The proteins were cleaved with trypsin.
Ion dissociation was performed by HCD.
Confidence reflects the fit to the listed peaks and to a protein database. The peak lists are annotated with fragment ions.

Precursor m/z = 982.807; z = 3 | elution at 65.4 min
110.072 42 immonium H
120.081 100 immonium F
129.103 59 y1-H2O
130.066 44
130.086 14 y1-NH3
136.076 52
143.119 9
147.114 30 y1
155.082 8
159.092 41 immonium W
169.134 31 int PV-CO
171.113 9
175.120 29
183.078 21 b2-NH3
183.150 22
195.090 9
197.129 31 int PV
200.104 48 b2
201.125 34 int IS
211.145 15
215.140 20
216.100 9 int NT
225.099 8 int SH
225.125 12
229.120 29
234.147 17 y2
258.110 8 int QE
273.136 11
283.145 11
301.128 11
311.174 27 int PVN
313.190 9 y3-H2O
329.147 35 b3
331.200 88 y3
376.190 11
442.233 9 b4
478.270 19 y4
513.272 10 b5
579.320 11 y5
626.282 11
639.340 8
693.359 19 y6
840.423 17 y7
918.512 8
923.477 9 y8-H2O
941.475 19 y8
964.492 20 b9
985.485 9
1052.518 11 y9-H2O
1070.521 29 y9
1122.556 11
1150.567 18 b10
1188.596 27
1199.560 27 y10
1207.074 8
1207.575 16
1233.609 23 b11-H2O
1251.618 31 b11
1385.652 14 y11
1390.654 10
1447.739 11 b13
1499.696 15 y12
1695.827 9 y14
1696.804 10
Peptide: AQEIAISHNWTPVNWEETFNTFPSK, 99%
Mods: none | Elemental formula: C135H192N34O41 | Calculated mass: 2945.3984 Da | Matched intensity: 70% | Bond coverage: 19 of 24 | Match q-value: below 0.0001